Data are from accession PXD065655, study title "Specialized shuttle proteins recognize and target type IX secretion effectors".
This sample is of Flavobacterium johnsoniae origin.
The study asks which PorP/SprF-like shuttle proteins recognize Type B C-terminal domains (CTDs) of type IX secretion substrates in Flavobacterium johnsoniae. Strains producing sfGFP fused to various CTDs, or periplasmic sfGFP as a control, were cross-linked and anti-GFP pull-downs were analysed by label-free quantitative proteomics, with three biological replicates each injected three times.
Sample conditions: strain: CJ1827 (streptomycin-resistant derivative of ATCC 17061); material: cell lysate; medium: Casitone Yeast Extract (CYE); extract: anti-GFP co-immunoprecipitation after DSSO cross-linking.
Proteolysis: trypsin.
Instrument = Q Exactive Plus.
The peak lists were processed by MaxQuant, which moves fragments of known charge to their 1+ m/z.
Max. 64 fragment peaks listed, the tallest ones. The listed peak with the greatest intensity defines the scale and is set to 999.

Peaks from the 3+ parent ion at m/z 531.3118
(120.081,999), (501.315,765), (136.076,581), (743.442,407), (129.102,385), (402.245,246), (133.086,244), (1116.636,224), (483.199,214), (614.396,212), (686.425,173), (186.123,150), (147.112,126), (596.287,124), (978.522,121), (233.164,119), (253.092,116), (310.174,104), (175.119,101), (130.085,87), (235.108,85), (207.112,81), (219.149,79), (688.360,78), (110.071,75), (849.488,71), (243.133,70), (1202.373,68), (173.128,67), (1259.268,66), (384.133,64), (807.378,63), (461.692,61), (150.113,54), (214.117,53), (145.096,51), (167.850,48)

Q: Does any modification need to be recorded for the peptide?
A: Nope.

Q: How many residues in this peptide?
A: 13 residues.

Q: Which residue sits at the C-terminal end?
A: Arginine, written R.

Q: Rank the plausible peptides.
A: FSLKPIYEIVNIR
ID confidence: secure, 99%

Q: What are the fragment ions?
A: 175.119 is y1, 402.245 is y3, 501.315 is y4, 614.396 is y5, 743.442 is y6, 1116.636 is y9, 235.108 is b2, 686.425 is b6, 849.488 is b7, 978.522 is b8, 207.112 is a2, 186.123 is internal-VN-CO, 214.117 is internal-VN, 243.133 is internal-EI, 120.081 is imm(F), 136.076 is imm(Y)

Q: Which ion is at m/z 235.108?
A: The peak at m/z 235.108 comes from b2, that is, the first 2 residues (FS), charge 1+.